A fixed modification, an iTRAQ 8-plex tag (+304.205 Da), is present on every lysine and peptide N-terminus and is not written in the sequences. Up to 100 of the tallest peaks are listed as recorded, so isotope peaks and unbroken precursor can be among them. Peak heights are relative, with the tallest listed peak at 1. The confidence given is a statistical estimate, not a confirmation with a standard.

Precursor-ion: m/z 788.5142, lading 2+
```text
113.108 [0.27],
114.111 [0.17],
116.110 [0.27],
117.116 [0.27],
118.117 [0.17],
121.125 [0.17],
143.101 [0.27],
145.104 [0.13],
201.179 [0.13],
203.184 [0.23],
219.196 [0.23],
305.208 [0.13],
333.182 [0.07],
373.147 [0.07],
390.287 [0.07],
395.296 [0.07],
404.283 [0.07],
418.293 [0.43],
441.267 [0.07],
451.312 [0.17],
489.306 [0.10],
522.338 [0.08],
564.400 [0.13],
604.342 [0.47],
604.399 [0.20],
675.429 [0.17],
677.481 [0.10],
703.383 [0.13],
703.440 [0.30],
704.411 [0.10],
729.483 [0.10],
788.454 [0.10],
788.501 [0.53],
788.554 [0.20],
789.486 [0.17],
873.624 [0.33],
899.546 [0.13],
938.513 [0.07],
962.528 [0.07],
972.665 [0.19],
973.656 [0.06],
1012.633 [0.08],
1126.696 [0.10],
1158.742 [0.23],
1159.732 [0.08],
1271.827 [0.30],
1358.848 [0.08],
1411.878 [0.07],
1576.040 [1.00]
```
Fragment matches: {"451.312": "y1 +K", "564.400": "y2 +L", "677.481": "y3 +I", "873.624": "y5 +PV", "972.665": "y6 +V", "1158.742": "y8 +AD", "418.293": "b1 +L", "604.342": "b3 +AD", "703.440": "b4 +V", "899.546": "b6 +PV", "1012.633": "b7 +I", "390.287": "a1", "675.429": "a4", "1576.040": "parent", "305.208": "cleaved tag", "113.108": "tag reporter", "114.111": "tag reporter", "116.110": "tag reporter", "117.116": "tag reporter", "118.117": "tag reporter", "973.656": "y6 iso1", "1159.732": "y8 iso1"}
Peptide candidates:
* LADVPVILK	confident, 99%
PTMs: only the fixed ones
Monoisotopic mass: 1575.0221 Da
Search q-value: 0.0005
Organism: Thermococcus eurythermalis

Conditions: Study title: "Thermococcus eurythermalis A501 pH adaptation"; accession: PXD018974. Material from Thermococcus eurythermalis was analysed. Recorded for this sample: strain: A501; material: cells; medium: Thermococcales rich medium; time: mid-exponential phase; mixed conditions: pH 4, pH 7 (control), pH 9; genome: CP008887-CP008888. Proteins were digested with trypsin. The instrument in this experiment was TripleTOF 5600.